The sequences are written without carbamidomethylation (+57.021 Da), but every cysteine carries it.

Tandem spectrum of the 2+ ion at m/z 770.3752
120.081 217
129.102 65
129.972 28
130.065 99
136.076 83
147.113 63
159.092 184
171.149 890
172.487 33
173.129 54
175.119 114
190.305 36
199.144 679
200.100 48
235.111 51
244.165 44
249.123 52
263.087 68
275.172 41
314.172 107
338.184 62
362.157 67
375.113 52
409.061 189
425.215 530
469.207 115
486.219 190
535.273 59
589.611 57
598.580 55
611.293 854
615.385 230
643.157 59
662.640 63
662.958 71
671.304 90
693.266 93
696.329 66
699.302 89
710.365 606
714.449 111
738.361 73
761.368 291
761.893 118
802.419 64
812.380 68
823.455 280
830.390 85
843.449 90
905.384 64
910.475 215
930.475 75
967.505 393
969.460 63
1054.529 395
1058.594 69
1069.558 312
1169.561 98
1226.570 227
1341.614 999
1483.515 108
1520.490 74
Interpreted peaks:
ion	m/z
y(1)	175.119
y(2)	338.184
y(3)	425.215
y(4)	611.293
y(5)	710.365
y(6)	823.455
y(7)	910.475
y(8)	967.505
y(9)	1054.529
y(10)	1169.561
y(11)	1226.570
y(12)	1341.614
y(12)^2	671.304
b(2)	199.144
b(3)	314.172
b(5)	486.219
b(9)	830.390
b(8)-H2O	699.302
b(9)-H2O	812.380
a(2)	171.149
p-H2O^2	761.368
internal DGDS	375.113
immonium Y	136.076
immonium W	159.092
Peptide candidates: {"VVDGDSGSIVWSYR": 0.99}
Modifications: none | Chemical formula: C68H102N18O23 | Share of listed intensity explained: 70% | Species: Homo sapiens | Stretches of unproven order: none

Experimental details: Species sampled: Homo sapiens. The experiment used HCD for fragmentation.